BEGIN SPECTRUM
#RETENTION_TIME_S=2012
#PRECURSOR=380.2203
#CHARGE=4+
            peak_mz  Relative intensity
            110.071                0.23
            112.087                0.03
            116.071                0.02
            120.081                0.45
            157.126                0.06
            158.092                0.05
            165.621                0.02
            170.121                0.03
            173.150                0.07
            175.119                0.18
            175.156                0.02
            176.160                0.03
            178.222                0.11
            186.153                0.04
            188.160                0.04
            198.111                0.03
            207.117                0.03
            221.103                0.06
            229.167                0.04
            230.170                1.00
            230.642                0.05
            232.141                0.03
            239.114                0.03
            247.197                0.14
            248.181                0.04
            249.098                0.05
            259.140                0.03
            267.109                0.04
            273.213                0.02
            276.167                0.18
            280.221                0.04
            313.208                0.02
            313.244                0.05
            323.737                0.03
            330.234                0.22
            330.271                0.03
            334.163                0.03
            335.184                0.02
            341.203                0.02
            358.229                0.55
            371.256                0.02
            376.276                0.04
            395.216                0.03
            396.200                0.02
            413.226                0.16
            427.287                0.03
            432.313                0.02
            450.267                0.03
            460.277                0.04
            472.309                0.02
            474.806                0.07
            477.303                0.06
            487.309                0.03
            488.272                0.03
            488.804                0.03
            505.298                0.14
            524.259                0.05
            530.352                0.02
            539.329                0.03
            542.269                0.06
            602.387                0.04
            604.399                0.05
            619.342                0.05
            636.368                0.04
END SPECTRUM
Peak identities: y1 +R = 175.119, y2 +T = 276.167, y3 +H = 413.226, y3^2 = 207.117, y4 +E = 542.269, y5^2 +K[TMT6plex] = 450.267, b1 +[TMT6plex]-Q = 358.229, b2 +F = 505.298, b3 +N = 619.342, b4^2 +K[TMT6plex] = 488.804, y1-NH3 = 158.092, y2-NH3 = 259.140, y3-H2O = 395.216, y3-NH3 = 396.200, y3-H2O^2 = 198.111, y4-H2O = 524.259, b2-NH3 = 488.272, a1 = 330.234, a2 = 477.303, HT-H2O internal = 221.103, HT internal = 239.114, EH-H2O internal = 249.098, EH internal = 267.109, NK[TMT6plex] internal = 472.309, K[TMT6plex]E internal = 487.309, H immonium = 110.071, R-NH3 immonium = 112.087, F immonium = 120.081, intact tag = 230.170
Peptide call: [TMT6plex]-QFNK[TMT6plex]EHTR
Assignment confidence: firm, 99%
Mods: a TMT 6/10/11-plex tag on the N-terminus and a TMT 6/10/11-plex tag on K4; Formula: C61[13C]8H110N18[15N]2O18; Monoisotopic mass: 1516.8516 Da; Error: +0.3 ppm; Explained intensity: 73%; Bond coverage: 7 of 7; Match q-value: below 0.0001; Precursor neutral mass: 1516.852 Da; Residues the ladder does not order: none

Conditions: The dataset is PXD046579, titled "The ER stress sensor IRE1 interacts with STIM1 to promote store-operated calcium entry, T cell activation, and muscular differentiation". Sample source (organism): Mus musculus. Lysis, trypsin digestion, TMT labelling, pooling, Fe-NTA phosphopeptide enrichment; nanoLC C18 180 min gradient on Orbitrap Fusion Lumos, DDA with HCD MS2 in Orbitrap. Sample conditions: strain: mouse embryonic fibroblasts; material: cells; medium: 25 mM glucose medium; extract: Fe-NTA phosphopeptide enrichment; mixed genotypes: IRE1 knockout and IRE1 knockout with IRE1-HA re-expression. Protein digestion was performed with trypsin. MS2 spectra: HCD, acquired on Orbitrap Fusion Lumos.